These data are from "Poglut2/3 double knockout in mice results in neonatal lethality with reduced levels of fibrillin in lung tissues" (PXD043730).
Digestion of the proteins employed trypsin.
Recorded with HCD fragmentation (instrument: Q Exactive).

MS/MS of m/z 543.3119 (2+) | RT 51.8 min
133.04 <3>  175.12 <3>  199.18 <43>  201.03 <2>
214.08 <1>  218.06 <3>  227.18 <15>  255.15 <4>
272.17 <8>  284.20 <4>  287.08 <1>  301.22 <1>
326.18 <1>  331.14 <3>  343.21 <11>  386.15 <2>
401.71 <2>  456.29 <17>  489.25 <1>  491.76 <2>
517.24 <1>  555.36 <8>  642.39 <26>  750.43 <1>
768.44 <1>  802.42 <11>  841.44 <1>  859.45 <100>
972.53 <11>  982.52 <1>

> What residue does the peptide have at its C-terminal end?
Arginine [R].

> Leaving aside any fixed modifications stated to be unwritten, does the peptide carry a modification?
Yes, the following: carbamidomethylation on C4.

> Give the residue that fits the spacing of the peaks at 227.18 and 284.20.
A difference of 57.02 is observed; it matches glycine (G), residue mass 57.02.

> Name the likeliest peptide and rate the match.
1. LLGC[+57.0215]SVLAPR (very high, 99%)

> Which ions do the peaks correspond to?
| m/z | ion |
|---|---|
| 133.04 | C(cam) immonium |
| 175.12 | y1 |
| 199.18 | a2 |
| 218.06 | GC[+57.0215] internal |
| 227.18 | b2 |
| 255.15 | y2-17 |
| 272.17 | y2 |
| 284.20 | b3 |
| 326.18 | y3-17 |
| 331.14 | LGC[+57.0215] internal |
| 343.21 | y3 |
| 401.71 | y7^2+ |
| 456.29 | y4 |
| 555.36 | y5 |
| 642.39 | y6 |
| 802.42 | y7 |
| 841.44 | y8-18 |
| 859.45 | y8 |
| 972.53 | y9 |

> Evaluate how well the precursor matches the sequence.
The error is +2.7 ppm, given a calculated m/z of 543.3104.